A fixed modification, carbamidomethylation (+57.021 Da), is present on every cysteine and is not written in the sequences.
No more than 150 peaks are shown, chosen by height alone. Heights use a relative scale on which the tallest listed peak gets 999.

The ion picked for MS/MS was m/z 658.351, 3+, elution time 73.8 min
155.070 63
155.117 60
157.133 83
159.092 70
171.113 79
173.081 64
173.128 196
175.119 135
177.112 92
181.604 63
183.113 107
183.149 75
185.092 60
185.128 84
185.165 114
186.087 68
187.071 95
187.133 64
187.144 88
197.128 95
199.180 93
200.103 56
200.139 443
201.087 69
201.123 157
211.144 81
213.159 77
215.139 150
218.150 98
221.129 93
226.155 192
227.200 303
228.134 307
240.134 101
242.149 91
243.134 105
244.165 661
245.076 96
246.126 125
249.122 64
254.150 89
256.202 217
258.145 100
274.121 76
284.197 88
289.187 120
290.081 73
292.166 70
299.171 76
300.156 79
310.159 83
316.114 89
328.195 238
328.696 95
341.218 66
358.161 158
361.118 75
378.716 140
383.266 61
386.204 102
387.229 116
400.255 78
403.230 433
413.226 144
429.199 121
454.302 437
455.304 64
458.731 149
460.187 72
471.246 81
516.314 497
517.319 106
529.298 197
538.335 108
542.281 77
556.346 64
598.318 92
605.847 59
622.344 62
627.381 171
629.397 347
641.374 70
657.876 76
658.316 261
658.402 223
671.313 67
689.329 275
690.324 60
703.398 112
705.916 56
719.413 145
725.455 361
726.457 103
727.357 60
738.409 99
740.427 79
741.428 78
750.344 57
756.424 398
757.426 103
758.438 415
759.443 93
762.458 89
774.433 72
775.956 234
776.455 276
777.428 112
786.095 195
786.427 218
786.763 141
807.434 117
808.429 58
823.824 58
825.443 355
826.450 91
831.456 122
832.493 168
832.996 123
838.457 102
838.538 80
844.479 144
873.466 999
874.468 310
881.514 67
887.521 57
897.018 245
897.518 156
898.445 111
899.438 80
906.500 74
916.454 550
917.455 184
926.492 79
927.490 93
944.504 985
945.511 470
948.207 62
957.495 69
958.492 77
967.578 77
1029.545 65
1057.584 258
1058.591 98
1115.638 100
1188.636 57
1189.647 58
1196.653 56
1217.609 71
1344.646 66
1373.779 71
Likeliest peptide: NIKTVAECLADELINAAK
How sure: confident
Mods: only the fixed ones
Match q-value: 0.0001
Source protein: Small ribosomal subunit protein uS7B (RpS5b, Q9VFE4)
Protein positions: 191-208
Taxon: Drosophila melanogaster
Observed mass: 1972.031 Da
Order not fixed by the main ion series: N1-I2, K3-V5, A17-K18
Marked peaks: 218.150 y2 | 289.187 y3 | 403.230 y4 | 516.314 y5 | 629.397 y6 | 758.438 y7 | 873.466 y8 | 944.504 y9 | 1057.584 y10 | 529.298 y10 2+ | 1217.609 y11 | 228.134 b2 | 556.346 b5 | 627.381 b6 | 756.424 b7 | 378.716 b7 2+ | 916.454 b8 | 458.731 b8 2+ | 1029.545 b9 | 1344.646 b12 | 201.123 y2-NH3 | 386.204 y4-NH3 | 740.427 y7-H2O | 926.492 y9-H2O | 538.335 b5-H2O | 738.409 b7-H2O | 898.445 b8-H2O | 542.281 b10-NH3 2+ | 200.139 a2 | 157.133 int(LA-CO) | 171.113 int(VA) | 185.128 int(LA) | 186.087 int(NA) | 187.071 int(AD) | 201.087 int(AE) | 215.139 int(EL-CO) | 243.134 int(EL) | 245.076 int(DE) | 246.126 int(CL-CO) | 274.121 int(CL) | 290.081 int(EC) | 299.171 int(INA) | 300.156 int(VAE) | 316.114 int(ADE) | 341.218 int(LIN) | 358.161 int(DEL) | 361.118 int(AEC) | 400.255 int(KTVA) | 429.199 int(LADE) | 460.187 int(VAEC) | 471.246 int(DELI) | 517.319 y5 iso1 | 757.426 b7 iso1 | 759.443 y7 iso1 | 874.468 y8 iso1 | 917.455 b8 iso1 | 927.490 y9-H2O iso1 | 945.511 y9 iso1 | 1058.591 y10 iso1
Likely interfering peptide: YKKSTAQVVLRYLIEIGTIPLPK, charge 4, m/z 658.40; its peaks: 244.165 y2 | 292.166 b2 | 454.302 y4 | 725.455 y7 | 807.434 b7 | 838.538 y8 | 906.500 b8 | 967.578 y9

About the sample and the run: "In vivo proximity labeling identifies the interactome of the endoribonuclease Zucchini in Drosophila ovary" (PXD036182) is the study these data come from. Source organism: Drosophila melanogaster. Sample details: material: ovary; genotype: transgenic Zucchini-TurboID; treatment: bait: Zucchini-TurboID; extract: streptavidin-enriched biotinylated peptides. The digesting enzyme was trypsin. Precursors were fragmented using HCD; instrument: Orbitrap Eclipse.